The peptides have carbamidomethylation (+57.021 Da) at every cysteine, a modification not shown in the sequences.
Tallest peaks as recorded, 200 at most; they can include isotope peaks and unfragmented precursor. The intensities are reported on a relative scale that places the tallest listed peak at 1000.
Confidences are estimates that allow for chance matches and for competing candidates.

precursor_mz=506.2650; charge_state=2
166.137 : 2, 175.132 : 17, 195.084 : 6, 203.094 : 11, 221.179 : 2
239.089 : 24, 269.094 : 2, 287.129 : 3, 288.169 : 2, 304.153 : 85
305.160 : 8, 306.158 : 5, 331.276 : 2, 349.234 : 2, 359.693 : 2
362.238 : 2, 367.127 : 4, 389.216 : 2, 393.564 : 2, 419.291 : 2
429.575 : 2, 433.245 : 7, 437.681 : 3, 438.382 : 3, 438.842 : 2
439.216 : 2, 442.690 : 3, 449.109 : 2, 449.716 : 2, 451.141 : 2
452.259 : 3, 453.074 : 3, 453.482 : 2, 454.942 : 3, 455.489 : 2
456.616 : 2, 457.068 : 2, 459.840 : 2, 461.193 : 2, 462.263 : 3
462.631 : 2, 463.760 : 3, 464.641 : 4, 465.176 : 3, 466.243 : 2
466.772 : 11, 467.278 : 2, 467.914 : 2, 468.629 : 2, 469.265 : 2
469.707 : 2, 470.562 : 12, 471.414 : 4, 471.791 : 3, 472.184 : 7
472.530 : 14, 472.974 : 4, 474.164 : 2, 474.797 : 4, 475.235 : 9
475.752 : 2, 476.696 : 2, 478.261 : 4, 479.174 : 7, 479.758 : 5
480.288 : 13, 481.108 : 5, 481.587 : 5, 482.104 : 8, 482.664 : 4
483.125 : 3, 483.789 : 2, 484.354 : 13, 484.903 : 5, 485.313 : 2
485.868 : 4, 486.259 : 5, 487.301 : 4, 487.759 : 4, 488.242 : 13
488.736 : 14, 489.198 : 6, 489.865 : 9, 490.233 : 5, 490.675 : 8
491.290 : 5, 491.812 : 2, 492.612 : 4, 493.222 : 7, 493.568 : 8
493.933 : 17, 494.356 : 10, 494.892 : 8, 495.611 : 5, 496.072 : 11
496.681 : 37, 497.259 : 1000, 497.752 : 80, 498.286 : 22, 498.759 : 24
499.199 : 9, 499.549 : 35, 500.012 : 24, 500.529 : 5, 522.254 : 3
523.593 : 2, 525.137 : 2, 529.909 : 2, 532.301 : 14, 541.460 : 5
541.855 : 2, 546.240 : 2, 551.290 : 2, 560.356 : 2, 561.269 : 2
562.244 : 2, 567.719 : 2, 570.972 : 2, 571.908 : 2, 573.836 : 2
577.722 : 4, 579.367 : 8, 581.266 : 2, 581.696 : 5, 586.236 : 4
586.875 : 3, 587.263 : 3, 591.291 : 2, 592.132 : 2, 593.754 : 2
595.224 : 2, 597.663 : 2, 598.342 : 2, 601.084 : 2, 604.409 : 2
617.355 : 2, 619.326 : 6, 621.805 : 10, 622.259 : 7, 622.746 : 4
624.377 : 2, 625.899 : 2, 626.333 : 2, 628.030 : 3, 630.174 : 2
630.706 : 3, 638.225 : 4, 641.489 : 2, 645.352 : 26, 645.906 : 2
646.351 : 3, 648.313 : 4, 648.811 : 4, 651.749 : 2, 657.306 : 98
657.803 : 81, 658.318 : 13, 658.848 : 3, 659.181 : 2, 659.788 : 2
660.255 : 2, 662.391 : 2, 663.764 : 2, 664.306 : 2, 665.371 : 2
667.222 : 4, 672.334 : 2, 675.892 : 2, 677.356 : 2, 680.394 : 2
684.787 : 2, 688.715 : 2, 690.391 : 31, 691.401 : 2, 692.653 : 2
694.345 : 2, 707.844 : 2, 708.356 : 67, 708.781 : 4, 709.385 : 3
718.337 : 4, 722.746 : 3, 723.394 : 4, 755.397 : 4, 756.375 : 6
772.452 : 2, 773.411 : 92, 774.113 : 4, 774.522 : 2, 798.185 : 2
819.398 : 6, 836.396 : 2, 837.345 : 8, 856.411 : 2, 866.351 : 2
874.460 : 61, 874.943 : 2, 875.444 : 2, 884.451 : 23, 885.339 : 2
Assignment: HTQIVEER
Est. probability: 0.98
Precursor mass error: +0.9 ppm
Matched intensity: 57%
Bond coverage: 4 of 7
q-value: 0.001
Annotation: 287.129 (y2-NH3), 304.153 (y2), 305.160 (y2 isotope), 497.259 (p-H2O 2+), 497.752 (p-NH3 2+), 645.352 (y5), 646.351 (y5 isotope), 708.356 (b6), 755.397 (y6-H2O), 756.375 (y6-NH3), 773.411 (y6), 819.398 (b7-H2O), 874.460 (y7)

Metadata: Proteolytic enzyme: trypsin.